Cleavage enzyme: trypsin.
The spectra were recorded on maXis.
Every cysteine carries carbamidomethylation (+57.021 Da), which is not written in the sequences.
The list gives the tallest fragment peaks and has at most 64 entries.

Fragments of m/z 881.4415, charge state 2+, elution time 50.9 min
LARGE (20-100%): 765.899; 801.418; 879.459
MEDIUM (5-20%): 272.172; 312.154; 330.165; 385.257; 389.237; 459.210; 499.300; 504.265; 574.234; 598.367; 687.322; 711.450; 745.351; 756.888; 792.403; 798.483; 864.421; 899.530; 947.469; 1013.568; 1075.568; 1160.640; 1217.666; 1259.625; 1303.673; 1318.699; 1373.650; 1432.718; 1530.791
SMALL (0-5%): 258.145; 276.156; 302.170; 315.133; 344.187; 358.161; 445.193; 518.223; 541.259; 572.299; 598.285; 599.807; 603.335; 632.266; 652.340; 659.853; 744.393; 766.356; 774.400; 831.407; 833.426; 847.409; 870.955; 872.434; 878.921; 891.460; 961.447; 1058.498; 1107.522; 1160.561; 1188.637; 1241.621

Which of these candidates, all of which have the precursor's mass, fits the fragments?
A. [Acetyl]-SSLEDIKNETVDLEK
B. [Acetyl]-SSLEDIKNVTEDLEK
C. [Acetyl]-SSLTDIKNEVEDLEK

Final answer: A, [Acetyl]-SSLEDIKNETVDLEK.

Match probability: 99%
Annotated peaks: y2+ at 276.156, y3+ at 389.237, y4+ at 504.265, y5+ at 603.335, y7+ at 833.426, y8+ at 947.469, y9+ at 1075.568, y10+ at 1188.637, y11+ at 1303.673, y11++ at 652.340, y12+ at 1432.718, b3+ at 330.165, b4+ at 459.210, b5+ at 574.234, b6+ at 687.322, b9+ at 1058.498, b12+ at 1373.650, y2-H2O+ at 258.145, b3-H2O+ at 312.154, a3+ at 302.170, parent-H2O++ at 872.434, internal LED at 358.161, internal SLED at 445.193